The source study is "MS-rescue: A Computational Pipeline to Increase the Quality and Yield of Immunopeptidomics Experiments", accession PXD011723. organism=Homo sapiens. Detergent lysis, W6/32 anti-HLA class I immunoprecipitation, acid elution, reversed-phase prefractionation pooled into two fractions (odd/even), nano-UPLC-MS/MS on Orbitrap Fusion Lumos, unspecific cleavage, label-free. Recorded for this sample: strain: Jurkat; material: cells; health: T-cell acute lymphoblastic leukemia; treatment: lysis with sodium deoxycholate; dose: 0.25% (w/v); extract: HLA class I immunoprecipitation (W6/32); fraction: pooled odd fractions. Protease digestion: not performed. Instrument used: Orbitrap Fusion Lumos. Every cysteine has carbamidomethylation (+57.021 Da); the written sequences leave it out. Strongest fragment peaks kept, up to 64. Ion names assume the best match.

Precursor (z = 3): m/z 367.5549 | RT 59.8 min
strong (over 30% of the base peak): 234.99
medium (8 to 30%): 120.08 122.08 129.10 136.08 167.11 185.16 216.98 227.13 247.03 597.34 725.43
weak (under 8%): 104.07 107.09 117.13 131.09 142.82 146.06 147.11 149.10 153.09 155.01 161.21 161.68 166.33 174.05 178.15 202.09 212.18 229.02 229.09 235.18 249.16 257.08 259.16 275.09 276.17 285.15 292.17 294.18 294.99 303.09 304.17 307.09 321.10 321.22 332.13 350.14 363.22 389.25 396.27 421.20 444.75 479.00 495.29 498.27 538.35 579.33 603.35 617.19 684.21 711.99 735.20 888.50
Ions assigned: 120.08 imm(F), 129.10 y1-H2O, 136.08 imm(Y), 147.11 y1, 185.16 a2, 276.17 y2-H2O, 294.18 y2, 304.17 VGF internal, 363.22 y6++, 444.75 y7++, 498.27 y4, 597.34 y5, 725.43 y6, 888.50 y7
Possible peptides:
* VLYKVGFFK | almost certain, 99%
PTMs: none | Molecular formula: C57H85N11O11 | Calculated mass: 1099.6430 Da | Share of listed intensity explained: 31% | Cleavages seen: 6 of 8 | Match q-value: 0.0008 | Measured neutral mass: 1099.643 Da